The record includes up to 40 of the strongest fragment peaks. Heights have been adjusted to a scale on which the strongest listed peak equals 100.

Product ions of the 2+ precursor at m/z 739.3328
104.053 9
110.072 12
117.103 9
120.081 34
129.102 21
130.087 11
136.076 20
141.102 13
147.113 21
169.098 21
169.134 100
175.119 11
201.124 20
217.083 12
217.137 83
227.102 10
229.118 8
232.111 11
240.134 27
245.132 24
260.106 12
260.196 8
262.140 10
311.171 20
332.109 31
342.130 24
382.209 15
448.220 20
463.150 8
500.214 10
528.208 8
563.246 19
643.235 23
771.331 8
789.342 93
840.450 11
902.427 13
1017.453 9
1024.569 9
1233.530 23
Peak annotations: y6 = 789.34 | a2 = 217.14 | internal SED = 332.11 | internal PED = 342.13 | b2 = 245.13 | internal PEDWD = 643.24 | y10 = 1233.53 | y1-H2O = 129.10 | y1 = 147.11 | y3 = 448.22 | internal DI-CO = 201.12 | y4 = 563.25 | y7 = 902.43 | internal SE = 217.08 | y1-NH3 = 130.09 | y2 = 262.14 | internal PE = 227.10 | y8 = 1017.45 | M immonium = 104.05 | internal PEDW = 528.21 | internal DI = 229.12 | y6-H2O = 771.33 | internal MSED = 463.15
Candidate sequences:
#1 LMSEDIPEDWDK (prob. 99%)
PTMs: none | Formula: C64H96N14O24S | Intensity explained: 60% | Bond coverage: 8 of 11 | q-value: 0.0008 | Measured neutral mass: 1476.651 Da | Specificity: one end was not made by the enzyme | Order taken from the database: L1-M2, S3-E4, P7-E8

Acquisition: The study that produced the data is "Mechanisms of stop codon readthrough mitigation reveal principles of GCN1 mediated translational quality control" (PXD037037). Organisms in this study: Caenorhabditis elegans and Homo sapiens. Proteins were cut into peptides with trypsin. Precursors were fragmented using HCD; instrument: Q Exactive HF.